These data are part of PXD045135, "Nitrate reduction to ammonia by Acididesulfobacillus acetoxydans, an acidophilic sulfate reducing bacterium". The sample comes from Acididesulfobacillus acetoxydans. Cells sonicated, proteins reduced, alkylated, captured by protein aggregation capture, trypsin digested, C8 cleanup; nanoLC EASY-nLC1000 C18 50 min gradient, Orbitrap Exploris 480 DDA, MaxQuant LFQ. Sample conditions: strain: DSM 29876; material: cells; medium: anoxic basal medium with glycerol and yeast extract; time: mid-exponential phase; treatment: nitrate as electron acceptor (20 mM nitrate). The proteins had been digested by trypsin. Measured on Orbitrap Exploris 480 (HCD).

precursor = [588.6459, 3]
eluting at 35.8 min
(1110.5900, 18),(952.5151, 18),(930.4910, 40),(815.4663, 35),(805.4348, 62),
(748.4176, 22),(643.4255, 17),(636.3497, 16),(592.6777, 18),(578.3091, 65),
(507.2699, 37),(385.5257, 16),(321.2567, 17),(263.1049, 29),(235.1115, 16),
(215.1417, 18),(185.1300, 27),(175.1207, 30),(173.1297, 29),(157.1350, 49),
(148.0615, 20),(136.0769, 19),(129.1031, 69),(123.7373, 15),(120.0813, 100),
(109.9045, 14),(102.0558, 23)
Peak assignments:
imm(F): 120.08
y5: 578.31
y8: 805.43
a2: 157.14
y4: 507.27
y1: 175.12
b2: 185.13
y7: 748.42
y11: 1110.59
y9: 952.52
b7-H2O: 636.35
Suggested sequence: ALASDPVSAFGGIAAFNR
Confidence in the match: high, 90%
Runners-up: none
Monoisotopic mass: 1762.9002 Da
Error: +8.9 ppm
Protein match: Bifunctional purine biosynthesis protein PurH (purH, A0A8S0VWK8)
Protein positions: 292-309
Observed mass: 1762.916 Da
Order not shown by the fragments: A1-L2, A3-V7, S8-A9, G12-I13, A15-N17